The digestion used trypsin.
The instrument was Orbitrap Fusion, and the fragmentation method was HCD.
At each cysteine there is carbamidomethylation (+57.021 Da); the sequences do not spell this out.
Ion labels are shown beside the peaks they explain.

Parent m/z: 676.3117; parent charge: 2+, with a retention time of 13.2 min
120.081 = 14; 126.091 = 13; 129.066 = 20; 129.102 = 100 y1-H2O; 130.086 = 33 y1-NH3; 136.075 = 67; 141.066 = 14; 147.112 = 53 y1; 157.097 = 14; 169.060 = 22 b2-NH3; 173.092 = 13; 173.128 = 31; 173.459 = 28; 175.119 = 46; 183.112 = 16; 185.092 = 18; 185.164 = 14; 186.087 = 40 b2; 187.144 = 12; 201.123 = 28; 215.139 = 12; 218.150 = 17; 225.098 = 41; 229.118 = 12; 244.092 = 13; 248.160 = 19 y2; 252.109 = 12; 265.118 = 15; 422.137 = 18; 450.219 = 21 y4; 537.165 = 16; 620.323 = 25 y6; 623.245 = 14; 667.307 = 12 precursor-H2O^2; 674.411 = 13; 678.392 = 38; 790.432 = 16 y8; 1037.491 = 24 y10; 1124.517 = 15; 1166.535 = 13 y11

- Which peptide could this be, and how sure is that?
  GQESCGIAVSDTK
Match probability: 0.99